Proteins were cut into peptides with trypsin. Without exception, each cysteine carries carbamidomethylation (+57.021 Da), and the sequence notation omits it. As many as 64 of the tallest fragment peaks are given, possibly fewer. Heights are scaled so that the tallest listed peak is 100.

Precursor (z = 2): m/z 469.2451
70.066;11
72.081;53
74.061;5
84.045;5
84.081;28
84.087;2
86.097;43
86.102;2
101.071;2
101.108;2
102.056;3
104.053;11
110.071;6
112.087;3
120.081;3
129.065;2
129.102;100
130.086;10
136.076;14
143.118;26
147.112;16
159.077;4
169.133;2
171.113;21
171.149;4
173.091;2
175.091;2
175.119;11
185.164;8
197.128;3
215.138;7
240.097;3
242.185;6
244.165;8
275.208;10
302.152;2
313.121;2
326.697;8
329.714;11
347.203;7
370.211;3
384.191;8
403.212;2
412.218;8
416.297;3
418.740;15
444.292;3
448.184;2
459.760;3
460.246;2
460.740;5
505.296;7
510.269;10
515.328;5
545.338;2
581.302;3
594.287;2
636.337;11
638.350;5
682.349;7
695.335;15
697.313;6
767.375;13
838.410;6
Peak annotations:
ion	m/z
imm. V	72.08
imm. T	74.06
imm. E-H2O	84.05
imm. K-NH3	84.08
imm. K	101.11
imm. E	102.06
imm. M	104.05
y1-H2O	129.10
y1-NH3	130.09
a2	143.12
y1	147.11
b2	171.11
y2	275.21
b3	302.15
y6^2	384.19
y4	505.30
y5	636.34
y6	767.38
y7	838.41
Best match: VAMMTEKK, 99%
Elemental formula: C39H72N10O12S2 | Theoretical neutral mass: 936.4773 Da | Explained intensity: 55% | Cleavages seen: 6 of 7 | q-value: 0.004 | Precursor neutral mass: 936.476 Da